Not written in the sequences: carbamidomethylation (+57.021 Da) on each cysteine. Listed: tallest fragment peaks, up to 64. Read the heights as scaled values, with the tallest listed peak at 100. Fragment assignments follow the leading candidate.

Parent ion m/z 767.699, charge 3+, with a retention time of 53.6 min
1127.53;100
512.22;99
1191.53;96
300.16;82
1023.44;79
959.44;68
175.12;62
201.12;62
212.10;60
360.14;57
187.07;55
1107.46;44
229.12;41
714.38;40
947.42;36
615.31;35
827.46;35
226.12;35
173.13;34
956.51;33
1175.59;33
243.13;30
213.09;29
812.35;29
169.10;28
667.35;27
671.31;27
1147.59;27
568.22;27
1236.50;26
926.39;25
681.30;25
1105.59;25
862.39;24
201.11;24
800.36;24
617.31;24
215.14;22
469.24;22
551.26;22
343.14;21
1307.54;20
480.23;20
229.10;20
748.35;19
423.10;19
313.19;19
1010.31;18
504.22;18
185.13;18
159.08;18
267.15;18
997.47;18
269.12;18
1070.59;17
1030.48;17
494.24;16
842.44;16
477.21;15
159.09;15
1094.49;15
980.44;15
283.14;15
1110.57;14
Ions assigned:
175.12  y(1)
568.22  y(4)
681.30  y(5)
812.35  y(6)
926.39  y(7)
1023.44  y(8)
512.22  y(8)²⁺
1094.49  y(9)
1191.53  y(10)
187.07  b(2)
300.16  b(3)
997.47  b(10)
1110.57  b(11)
617.31  y(5)-CH4SO
748.35  y(6)-CH4SO
862.39  y(7)-CH4SO
959.44  y(8)-CH4SO
480.23  y(8)-CH4SO²⁺
1030.48  y(9)-CH4SO
1127.53  y(10)-CH4SO
980.44  b(10)-NH3
159.08  a(2)
269.12  internal GPN
283.14  internal GPQ
343.14  internal PNM
494.24  internal PNGPQ
Putative peptide: GELFGPNGPQLPAPNMLM(+15.99)MDR
Assignment confidence: about even, 60%
Not ruled out: GELFGPNGPQLPAPNMLMM(+15.99)DR - about even, 40%
Positional isomers that this scan does not fully resolve.
Protein: 3-hydroxydecanoyl-[acyl-carrier-protein] dehydratase (fabA, B6ELS3); Location: 19-39

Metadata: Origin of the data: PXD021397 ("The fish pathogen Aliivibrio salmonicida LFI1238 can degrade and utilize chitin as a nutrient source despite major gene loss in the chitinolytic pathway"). This sample is of Aliivibrio salmonicida LFI1238 origin. Conditions of this sample: strain: LFI1238; medium: minimal medium with 1% beta-chitin as sole carbon source; time: mid-exponential phase. Digestion protease: trypsin. The peptide ions were fragmented by HCD; the mass spectrometer was Q Exactive.